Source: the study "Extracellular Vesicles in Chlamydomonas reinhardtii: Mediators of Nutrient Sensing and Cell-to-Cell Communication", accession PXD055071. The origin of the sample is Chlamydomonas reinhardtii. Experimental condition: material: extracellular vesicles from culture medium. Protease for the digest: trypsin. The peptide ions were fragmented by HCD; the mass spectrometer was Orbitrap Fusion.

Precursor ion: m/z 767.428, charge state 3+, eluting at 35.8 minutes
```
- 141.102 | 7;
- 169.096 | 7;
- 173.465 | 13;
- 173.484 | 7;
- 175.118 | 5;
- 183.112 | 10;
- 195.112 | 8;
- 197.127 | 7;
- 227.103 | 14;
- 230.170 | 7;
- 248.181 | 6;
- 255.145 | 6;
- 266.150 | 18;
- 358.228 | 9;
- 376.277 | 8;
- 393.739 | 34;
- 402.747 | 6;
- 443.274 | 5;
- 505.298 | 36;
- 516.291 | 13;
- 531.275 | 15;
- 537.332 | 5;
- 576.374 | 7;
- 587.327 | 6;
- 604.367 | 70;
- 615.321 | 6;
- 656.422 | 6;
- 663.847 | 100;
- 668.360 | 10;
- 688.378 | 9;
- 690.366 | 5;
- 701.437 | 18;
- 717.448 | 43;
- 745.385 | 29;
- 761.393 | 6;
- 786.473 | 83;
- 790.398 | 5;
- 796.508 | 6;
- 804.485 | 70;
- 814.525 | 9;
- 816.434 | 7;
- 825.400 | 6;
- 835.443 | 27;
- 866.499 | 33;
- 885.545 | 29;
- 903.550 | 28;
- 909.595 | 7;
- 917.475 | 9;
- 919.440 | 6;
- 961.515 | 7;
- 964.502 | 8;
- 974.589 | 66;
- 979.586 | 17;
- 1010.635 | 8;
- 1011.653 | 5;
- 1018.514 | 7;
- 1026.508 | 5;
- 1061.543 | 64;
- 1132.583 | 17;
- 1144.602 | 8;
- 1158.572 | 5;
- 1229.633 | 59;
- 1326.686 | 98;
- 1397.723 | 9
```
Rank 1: (+229.16)-GAFVLSVAPPAPEFTAPFPR - high
Molecular formula: C108[13C]4H167N24[15N]O27
Cleavages seen: 15 of 19
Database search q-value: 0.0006
Source protein: VWFA domain-containing protein (CHLRE_08g364300v5, A0A2K3DGS4)
Position in protein: 305-324
Species: Chlamydomonas reinhardtii
Peaks accounted for: y1 175.118 | y4 516.291 | y5 587.327 | y6 688.378 | y7 835.443 | y9 1061.543 | y9++ 531.275 | y10 1132.583 | y11 1229.633 | y11++ 615.321 | y12 1326.686 | y12++ 663.847 | y13 1397.723 | b2 358.228 | b3 505.298 | b4 604.367 | b5 717.448 | b6 804.485 | b7 903.550 | b8 974.589 | y2-NH3 255.145 | y13-H2O++ 690.366 | b6-H2O 786.473 | b7-H2O 885.545 | a4 576.374 | int(AP-CO) 141.102 | int(AP) 169.096 | int(PP) 195.112 | int(PE) 227.103 | int(APP) 266.150 | whole tag 230.170